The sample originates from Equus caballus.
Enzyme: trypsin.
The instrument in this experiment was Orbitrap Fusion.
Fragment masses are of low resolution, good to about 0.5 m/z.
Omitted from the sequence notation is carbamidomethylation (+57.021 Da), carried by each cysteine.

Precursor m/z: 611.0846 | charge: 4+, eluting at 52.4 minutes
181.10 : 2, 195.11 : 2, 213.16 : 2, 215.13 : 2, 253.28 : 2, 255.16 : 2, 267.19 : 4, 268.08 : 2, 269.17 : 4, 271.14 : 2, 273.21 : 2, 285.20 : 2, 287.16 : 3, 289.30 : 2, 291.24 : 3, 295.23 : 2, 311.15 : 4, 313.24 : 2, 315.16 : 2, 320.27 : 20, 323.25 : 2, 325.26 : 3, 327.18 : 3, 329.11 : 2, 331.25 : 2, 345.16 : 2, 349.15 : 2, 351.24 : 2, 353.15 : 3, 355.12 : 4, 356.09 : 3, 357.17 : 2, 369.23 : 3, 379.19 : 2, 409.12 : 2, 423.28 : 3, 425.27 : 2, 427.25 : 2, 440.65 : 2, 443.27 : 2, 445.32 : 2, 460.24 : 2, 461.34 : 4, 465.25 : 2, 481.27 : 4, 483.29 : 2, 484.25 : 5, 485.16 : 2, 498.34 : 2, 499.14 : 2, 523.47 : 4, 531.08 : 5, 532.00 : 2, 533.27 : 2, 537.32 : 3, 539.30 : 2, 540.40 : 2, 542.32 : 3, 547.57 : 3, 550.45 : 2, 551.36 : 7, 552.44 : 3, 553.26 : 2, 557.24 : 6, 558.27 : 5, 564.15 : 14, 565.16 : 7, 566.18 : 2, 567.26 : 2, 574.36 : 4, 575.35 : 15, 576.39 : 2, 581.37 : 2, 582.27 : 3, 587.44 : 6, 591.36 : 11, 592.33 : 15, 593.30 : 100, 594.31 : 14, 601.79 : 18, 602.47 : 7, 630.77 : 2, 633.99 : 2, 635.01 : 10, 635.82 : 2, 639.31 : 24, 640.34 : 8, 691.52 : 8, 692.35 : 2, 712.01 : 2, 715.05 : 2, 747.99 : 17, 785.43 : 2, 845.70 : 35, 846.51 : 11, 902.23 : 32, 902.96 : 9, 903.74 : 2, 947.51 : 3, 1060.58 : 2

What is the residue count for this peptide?
Length: 22 residues.

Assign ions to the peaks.
y5 2+ = 320.27; y4 = 542.32; b16 3+ = 564.15; b11 2+ = 587.44; y10 2+ = 591.36; b17 3+ = 601.79; y11 2+ = 635.01; y5 = 639.31; y5 isotope = 640.34; y12 2+ = 691.52; y13 2+ or y20 3+ = 747.99; b16 2+ = 845.70; b17 2+ = 902.23; b9 = 947.51

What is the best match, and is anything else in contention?
TVTDKFLAAIISSVDKIPYGM[Oxidation]R (confidence 99%)

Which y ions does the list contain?
y4, y5, y10, y11 and y12.

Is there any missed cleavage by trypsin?
Yes; the enzyme missed 2, after K5 and K16.